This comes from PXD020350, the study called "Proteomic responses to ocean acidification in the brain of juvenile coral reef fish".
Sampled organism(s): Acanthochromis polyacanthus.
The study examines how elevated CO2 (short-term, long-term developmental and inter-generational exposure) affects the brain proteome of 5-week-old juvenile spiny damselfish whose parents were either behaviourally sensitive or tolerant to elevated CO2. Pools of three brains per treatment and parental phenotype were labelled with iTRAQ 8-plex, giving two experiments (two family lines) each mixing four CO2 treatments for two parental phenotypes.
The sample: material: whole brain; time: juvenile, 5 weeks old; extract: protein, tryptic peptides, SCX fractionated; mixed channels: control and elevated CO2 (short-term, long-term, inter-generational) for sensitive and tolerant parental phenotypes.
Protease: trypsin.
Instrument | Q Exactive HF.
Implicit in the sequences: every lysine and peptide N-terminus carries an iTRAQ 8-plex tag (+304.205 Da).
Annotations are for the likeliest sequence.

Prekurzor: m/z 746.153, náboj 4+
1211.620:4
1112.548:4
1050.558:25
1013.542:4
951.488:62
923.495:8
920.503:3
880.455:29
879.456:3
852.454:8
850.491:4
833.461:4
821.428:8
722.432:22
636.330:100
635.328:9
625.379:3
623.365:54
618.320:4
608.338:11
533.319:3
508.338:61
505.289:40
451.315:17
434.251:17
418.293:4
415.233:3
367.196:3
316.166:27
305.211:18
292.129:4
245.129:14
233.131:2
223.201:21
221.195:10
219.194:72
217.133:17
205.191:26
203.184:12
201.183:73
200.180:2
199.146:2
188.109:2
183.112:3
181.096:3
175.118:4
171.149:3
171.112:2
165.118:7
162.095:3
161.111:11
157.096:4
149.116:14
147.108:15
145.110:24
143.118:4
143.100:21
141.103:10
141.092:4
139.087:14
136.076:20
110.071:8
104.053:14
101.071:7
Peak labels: 101.071 -> imm(Q), 104.053 -> imm(M), 136.076 -> imm(Y), 305.211 -> cleaved tag, 316.166 -> PFA internal, 415.233 -> PFAV internal, 434.251 -> b1, 451.315 -> y1, 505.289 -> b2, 508.338 -> y2, 608.338 -> a3, 618.320 -> b3-18, 636.330 -> b3, 852.454 -> a5, 880.455 -> b5, 923.495 -> a6, 951.488 -> b6, 1050.558 -> b7
Best hit: EAMPFAVVGSDKEYQVNGK
Assignment confidence: very likely
Other contenders: none
PTMs: only the fixed ones
Formula: C112[13C]21H213N32[15N]3O39S
Explained intensity: 46%
Neutral mass: 2980.583 Da